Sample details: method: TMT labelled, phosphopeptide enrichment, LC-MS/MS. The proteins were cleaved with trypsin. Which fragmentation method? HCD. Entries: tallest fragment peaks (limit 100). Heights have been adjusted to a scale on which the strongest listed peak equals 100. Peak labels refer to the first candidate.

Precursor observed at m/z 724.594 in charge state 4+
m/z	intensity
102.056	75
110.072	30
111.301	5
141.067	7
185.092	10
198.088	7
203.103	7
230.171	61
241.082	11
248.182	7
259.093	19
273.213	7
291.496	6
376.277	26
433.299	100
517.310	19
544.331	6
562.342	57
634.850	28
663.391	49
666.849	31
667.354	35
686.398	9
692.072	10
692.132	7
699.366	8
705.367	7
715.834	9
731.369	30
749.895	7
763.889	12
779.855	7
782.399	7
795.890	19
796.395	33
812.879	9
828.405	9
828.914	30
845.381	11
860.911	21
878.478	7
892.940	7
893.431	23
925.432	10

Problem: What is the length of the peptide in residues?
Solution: 19 amino acid residues.

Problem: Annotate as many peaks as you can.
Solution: 376.277 y1 +K[TMT6plex], 433.299 y2 +G, 562.342 y3 +E, 663.391 y4 +T, 878.478 y6 +NT, 517.310 b5(2+), 715.834 b8(2+) +DS[Phospho]D, 544.331 y3-H2O, 666.849 b8-H3PO4(2+), 731.369 b9-H3PO4(2+), 795.890 b10-H3PO4(2+), 102.056 Imm-E, 230.171 whole tag, 667.354 b8-H3PO4(2+) 13C, 796.395 b10-H3PO4(2+) 13C

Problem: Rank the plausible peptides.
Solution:
- [TMT6plex]-K[TMT6plex]M[Oxidation]LGEDS[Phospho]DEEEEANTTEGK[TMT6plex] - 99%

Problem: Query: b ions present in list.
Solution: b5 and b8.